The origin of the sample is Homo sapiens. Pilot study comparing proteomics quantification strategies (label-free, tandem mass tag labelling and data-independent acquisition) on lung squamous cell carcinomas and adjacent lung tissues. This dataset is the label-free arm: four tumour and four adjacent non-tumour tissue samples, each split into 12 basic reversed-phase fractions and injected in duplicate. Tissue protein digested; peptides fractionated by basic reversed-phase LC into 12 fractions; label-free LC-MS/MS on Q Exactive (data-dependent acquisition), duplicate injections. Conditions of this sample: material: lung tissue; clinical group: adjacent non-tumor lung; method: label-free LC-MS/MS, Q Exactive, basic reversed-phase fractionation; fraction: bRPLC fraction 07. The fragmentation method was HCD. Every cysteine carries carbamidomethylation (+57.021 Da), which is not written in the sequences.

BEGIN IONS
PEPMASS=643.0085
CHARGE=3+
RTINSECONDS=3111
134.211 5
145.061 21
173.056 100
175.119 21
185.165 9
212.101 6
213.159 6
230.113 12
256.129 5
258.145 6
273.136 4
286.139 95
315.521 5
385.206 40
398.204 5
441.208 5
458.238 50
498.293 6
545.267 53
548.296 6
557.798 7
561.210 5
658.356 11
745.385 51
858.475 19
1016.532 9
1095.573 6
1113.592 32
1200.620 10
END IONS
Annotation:
175.119	y1
458.238	y4
545.267	y5
273.136	y5²⁺
658.356	y6
745.385	y7
858.475	y8
1016.532	y10
1113.592	y11
1200.620	y12
173.056	b1
286.139	b2
385.206	b3
498.293	b4
441.208	y4-NH3
1095.573	y11-H2O
548.296	y11-H2O²⁺
145.061	a1
258.145	a2
185.165	internal IV-CO
212.101	internal TQ-H2O
213.159	internal IV
230.113	internal TQ
256.129	internal PGT
Candidates:
1) (carb)-EIVLTQSPGTLSLSPGER (confidence 99%)
Modifications: carbamylation on the N-terminus | Calculated monoisotopic mass: 1926.0058 Da | Precursor error: -1.1 ppm | Explained intensity: 96% | Backbone bonds with an ion: 13 of 17 | Source protein: Immunoglobulin kappa variable 3-20 (IGKV3-20, P01619) | Location: 21-38 | Order not fixed by the main ion series: T5-Q6, G9-T10, P15-E17